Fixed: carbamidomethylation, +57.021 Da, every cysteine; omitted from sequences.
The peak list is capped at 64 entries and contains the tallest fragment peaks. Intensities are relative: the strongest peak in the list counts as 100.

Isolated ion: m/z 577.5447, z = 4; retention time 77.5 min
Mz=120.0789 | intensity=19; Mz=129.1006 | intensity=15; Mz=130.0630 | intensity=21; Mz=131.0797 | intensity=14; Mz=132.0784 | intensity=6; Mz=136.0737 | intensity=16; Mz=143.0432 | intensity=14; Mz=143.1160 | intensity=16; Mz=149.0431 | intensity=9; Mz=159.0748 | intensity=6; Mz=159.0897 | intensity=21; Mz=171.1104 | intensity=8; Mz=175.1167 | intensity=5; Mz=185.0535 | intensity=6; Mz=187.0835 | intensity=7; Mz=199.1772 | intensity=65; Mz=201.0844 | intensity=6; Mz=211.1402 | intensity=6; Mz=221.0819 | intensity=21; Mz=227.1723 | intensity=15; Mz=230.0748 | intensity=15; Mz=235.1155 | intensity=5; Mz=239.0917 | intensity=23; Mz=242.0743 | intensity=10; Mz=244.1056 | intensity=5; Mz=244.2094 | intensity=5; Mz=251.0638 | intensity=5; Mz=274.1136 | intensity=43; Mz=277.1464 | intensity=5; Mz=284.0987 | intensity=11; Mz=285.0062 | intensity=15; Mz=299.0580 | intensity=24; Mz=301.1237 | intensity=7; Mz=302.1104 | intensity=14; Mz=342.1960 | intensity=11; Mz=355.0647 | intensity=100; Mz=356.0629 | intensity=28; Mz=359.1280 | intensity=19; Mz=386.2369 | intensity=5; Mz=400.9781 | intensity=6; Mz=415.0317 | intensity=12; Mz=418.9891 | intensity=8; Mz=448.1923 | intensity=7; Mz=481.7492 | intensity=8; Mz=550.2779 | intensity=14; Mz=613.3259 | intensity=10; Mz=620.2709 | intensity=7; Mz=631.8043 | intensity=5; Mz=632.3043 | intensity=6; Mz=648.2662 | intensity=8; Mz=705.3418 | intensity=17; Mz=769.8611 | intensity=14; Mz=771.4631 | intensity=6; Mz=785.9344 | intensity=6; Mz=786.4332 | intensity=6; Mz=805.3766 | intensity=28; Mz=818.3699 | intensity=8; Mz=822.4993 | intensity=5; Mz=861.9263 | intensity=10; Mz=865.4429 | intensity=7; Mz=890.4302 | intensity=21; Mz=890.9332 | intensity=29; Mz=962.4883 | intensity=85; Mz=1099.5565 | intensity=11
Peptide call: LIDWGLAEFYHPGKEYNVR
Probability: 0.99
Modified residues: none | Chemical formula: C109H155N27O29 | Error: +0.6 ppm | Matched intensity: 44% | Cleavages seen: 12 of 18
Peak labels:
| m/z | ion |
|---|---|
| 962.4883 | y8 |
| 199.1772 | a2 |
| 890.9332 | y15++ 13C |
| 805.3766 | y13++ |
| 890.4302 | y15++ |
| 159.0897 | imm(W) |
| 120.0789 | imm(F) |
| 359.1280 | internal-DWG |
| 705.3418 | y11++ |
| 136.0737 | imm(Y) |
| 227.1723 | b2 |
| 550.2779 | y9++ |
| 769.8611 | y12++ |
| 1099.5565 | y9 |
| 342.1960 | b3 |
| 861.9263 | y14++ |
| 481.7492 | y8++ |
| 448.1923 | internal-FYH |
| 865.4429 | y7 |
| 632.3043 | y10++ 13C |
| 175.1167 | y1 |
| 631.8043 | y10++ |

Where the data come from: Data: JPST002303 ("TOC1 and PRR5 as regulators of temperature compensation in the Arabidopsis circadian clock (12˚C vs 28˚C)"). The biological source of the sample is Arabidopsis thaliana. Protein cleavage by trypsin. Spectra were acquired by HCD fragmentation; the instrument was Orbitrap Exploris 480.